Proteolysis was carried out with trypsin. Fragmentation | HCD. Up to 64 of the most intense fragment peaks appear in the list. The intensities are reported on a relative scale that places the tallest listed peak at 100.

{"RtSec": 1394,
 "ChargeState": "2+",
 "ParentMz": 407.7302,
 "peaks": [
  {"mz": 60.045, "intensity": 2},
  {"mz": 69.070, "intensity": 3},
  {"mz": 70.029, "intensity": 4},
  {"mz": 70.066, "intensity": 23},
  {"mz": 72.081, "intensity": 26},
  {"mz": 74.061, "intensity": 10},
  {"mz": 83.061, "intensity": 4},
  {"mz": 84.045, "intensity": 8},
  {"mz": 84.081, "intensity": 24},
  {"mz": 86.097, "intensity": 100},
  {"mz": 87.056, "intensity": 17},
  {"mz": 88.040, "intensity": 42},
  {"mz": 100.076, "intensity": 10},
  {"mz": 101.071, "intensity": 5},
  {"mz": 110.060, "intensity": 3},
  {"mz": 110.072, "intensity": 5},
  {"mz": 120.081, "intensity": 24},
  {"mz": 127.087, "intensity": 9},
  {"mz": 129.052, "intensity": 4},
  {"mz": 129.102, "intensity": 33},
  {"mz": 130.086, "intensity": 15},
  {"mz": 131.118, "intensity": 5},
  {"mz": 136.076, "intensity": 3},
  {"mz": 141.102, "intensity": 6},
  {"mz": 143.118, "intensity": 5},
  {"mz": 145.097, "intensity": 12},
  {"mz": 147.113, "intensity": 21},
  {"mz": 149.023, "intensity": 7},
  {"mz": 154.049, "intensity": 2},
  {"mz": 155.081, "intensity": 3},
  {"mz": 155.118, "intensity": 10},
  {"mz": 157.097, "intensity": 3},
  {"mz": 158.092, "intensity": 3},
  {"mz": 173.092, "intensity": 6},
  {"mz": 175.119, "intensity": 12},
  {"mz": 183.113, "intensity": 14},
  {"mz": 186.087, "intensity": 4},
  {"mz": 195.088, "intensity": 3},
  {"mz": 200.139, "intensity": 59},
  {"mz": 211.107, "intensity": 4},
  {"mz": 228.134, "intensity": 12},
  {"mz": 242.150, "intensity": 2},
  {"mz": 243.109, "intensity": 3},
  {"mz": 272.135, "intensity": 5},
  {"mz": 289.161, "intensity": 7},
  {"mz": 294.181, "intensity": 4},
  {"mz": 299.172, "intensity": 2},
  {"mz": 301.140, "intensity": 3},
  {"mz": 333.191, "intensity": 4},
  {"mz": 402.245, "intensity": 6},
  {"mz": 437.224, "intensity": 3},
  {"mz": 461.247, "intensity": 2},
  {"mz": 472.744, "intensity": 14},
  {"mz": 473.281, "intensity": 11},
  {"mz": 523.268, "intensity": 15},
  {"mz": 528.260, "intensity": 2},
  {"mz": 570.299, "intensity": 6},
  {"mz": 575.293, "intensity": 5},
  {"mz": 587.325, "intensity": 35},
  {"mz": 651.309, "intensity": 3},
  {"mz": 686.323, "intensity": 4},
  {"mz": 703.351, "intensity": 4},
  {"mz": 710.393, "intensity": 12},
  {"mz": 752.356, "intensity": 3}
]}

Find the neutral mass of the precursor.
Using (m/z − 1.00728) × 2, the mass is 813.446 Da.

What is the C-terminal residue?
Arginine, symbol R.

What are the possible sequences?
NLNAINR
Confidence: very strong, 98%
Also possible: n/a

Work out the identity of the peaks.
imm(L/I) at 86.097; a1 at 87.056; y1-NH3 at 158.092; y1 at 175.119; a2 at 200.139; b2-NH3 at 211.107; b2 at 228.134; y2-NH3 at 272.135; y2 at 289.161; internal-LNA at 299.172; y3 at 402.245; y4 at 473.281; y5-NH3 at 570.299; y5 at 587.325

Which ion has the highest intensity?
The peak at m/z 86.097 is imm(L/I): the immonium ion of leucine or isoleucine.

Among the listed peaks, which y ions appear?
y1, y2, y3, y4 and y5.